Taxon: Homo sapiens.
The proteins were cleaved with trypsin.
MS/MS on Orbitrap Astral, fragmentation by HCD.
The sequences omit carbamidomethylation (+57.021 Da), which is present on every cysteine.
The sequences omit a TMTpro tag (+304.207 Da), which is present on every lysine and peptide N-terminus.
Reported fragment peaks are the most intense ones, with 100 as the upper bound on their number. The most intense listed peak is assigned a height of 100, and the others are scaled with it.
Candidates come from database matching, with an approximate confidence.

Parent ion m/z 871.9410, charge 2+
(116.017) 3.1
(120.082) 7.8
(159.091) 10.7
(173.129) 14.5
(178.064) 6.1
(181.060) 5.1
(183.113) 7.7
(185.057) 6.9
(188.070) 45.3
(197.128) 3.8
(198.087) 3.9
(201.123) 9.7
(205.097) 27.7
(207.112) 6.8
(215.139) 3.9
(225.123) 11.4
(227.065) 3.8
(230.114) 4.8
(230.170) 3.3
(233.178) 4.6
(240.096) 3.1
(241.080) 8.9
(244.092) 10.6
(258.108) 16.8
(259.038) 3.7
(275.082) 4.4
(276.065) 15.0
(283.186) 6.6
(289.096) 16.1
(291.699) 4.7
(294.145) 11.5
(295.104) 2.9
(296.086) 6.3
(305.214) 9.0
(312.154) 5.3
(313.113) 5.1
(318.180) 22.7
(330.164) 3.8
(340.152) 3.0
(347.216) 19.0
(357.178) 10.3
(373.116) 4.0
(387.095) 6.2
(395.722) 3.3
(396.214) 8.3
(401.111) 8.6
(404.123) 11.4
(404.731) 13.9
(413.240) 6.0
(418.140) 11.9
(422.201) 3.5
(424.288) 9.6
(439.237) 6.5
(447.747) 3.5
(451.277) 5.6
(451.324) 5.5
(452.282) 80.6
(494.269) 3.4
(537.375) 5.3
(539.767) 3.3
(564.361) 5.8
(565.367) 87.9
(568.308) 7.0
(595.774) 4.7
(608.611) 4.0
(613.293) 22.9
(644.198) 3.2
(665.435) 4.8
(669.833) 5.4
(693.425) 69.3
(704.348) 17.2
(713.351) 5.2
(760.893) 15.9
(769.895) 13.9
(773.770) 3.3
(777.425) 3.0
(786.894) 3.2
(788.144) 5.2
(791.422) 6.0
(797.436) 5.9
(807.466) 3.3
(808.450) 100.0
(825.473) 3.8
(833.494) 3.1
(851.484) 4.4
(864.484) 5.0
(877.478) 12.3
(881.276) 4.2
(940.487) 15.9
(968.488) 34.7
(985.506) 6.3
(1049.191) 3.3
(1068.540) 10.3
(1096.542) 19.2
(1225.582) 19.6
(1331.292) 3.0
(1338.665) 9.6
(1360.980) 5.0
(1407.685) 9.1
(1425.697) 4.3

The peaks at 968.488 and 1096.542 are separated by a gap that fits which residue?
The two peaks differ by 128.054; this matches glutamine (Q), residue mass 128.059.

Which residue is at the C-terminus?
Tryptophan (W)

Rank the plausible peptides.
1. FLQDCQELSLW [confident]

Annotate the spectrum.
808.450 → b4
565.367 → b2
452.282 → b1
693.425 → b3
968.488 → b5
205.097 → y1
318.180 → y2
1225.582 → b7
1096.542 → b6
258.108 → internal QE
289.096 → internal CQ
940.487 → a5
276.065 → internal DC
173.129 → internal LS-28
418.140 → internal CQE
404.123 → internal QDC
159.091 → immonium W
244.092 → internal QD
357.178 → internal LQD
1068.540 → a6
201.123 → internal LS
1338.665 → b8
424.288 → a1
1407.685 → b9-18
305.214 → tag ion
120.082 → immonium F
183.113 → internal LS-18
791.422 → b4-17
312.154 → internal ELS-18
537.375 → a2
230.114 → internal QE-28
665.435 → a3
1425.697 → b9
330.164 → internal ELS
240.096 → internal QE-18